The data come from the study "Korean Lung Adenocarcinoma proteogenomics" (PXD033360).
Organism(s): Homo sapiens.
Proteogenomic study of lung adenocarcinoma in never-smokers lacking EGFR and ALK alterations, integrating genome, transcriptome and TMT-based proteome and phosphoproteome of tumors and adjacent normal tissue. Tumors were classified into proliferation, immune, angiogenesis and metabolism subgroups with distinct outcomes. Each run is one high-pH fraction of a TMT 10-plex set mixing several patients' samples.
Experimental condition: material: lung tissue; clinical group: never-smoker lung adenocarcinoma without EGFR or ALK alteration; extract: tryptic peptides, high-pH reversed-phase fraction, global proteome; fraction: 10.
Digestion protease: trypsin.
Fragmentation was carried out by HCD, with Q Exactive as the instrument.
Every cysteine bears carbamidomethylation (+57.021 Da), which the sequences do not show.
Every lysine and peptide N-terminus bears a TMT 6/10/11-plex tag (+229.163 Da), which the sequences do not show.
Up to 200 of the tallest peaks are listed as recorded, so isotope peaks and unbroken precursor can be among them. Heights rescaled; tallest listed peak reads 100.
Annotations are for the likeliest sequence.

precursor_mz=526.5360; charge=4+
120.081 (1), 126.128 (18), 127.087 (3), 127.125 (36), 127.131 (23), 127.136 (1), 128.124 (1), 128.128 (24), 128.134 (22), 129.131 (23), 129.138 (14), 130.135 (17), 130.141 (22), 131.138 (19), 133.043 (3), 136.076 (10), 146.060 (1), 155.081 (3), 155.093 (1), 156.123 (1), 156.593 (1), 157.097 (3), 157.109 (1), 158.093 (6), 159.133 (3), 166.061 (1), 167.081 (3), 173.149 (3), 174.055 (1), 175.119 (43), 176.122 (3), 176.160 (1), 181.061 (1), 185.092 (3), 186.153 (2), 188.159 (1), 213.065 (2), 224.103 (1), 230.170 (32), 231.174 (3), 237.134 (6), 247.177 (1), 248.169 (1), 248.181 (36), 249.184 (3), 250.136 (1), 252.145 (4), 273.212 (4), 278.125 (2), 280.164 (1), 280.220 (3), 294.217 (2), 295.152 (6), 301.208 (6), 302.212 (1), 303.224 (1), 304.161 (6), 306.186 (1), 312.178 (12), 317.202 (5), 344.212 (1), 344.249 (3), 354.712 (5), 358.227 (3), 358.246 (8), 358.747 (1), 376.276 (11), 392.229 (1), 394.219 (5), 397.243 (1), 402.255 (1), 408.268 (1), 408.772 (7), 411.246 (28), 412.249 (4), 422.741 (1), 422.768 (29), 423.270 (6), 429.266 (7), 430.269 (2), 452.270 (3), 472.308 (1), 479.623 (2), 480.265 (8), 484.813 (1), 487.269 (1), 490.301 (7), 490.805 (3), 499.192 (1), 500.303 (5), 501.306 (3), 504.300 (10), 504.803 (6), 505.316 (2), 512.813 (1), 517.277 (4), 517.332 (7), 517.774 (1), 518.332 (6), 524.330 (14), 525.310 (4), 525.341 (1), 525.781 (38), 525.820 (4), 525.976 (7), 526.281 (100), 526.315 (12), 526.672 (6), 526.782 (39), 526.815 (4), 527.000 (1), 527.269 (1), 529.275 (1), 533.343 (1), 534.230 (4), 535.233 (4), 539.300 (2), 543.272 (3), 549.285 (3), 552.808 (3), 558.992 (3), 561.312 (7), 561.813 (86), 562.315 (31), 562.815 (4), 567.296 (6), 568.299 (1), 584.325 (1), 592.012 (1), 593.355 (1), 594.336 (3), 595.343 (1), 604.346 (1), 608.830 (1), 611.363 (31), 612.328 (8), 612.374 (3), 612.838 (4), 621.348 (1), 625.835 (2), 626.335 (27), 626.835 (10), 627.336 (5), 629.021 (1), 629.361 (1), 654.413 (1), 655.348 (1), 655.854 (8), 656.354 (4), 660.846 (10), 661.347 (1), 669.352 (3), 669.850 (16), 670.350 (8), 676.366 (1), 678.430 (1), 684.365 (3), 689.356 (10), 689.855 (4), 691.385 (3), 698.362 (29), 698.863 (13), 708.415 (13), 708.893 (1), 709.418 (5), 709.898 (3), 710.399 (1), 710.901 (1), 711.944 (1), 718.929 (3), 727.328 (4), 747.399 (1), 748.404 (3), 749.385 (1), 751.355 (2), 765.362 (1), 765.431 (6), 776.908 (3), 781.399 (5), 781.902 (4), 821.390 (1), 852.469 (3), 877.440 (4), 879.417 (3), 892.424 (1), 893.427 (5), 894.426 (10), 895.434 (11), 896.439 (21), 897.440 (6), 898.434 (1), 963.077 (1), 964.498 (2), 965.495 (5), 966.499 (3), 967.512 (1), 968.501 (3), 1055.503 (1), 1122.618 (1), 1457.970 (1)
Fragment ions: 175.119 -> y1 | 312.178 -> y2 | 156.593 -> y2^2 | 411.246 -> y3 | 524.330 -> y4 | 611.363 -> y5 | 306.186 -> y5^2 | 708.415 -> y6 | 354.712 -> y6^2 | 765.431 -> y7 | 852.469 -> y8 | 294.217 -> b1^2 | 358.246 -> b2^2 | 422.768 -> b3^2 | 504.300 -> b4^2 | 1122.618 -> b5 | 561.813 -> b5^2 | 626.335 -> b6^2 | 669.850 -> b7^2 | 698.362 -> b8^2 | 157.109 -> y1-H2O | 158.093 -> y1-NH3 | 295.152 -> y2-NH3 | 394.219 -> y3-NH3 | 593.355 -> y5-H2O | 594.336 -> y5-NH3 | 691.385 -> y6-NH3 | 748.404 -> y7-NH3 | 552.808 -> b5-H2O^2 | 660.846 -> b7-H2O^2 | 689.356 -> b8-H2O^2 | 781.399 -> b10-H2O^2 | 127.087 -> int GP-CO | 155.081 -> int GP | 157.097 -> int PS-CO | 167.081 -> int PS-H2O | 185.092 -> int PS | 237.134 -> int VH | 397.243 -> int PSIV | 136.076 -> immonium Y | 230.170 -> cleaved tag | 126.128 -> reporter ion | 127.125 -> reporter ion | 127.131 -> reporter ion | 127.136 -> reporter ion | 128.124 -> reporter ion | 128.128 -> reporter ion | 128.134 -> reporter ion | 129.131 -> reporter ion | 129.138 -> reporter ion | 130.135 -> reporter ion | 130.141 -> reporter ion | 131.138 -> reporter ion | 176.122 -> y1 isotope | 231.174 -> cleaved tag isotope | 358.747 -> b2^2 isotope | 412.249 -> y3 isotope | 423.270 -> b3^2 isotope | 504.803 -> b4^2 isotope | 562.315 -> b5^2 isotope | 562.815 -> b5^2 2nd isotope | 595.343 -> y5-NH3 isotope | 626.835 -> b6^2 isotope | 627.336 -> b6^2 2nd isotope | 661.347 -> b7-H2O^2 isotope | 670.350 -> b7^2 isotope | 689.855 -> b8-H2O^2 isotope | 698.863 -> b8^2 isotope | 709.418 -> y6 isotope | 781.902 -> b10-H2O^2 isotope
First choice: KQEYDESGPSIVHR, 0.99
Modified residues: only the fixed ones
Matched intensity: 57%
Cleavages seen: 13 of 13
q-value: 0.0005
Residues the ladder does not order: none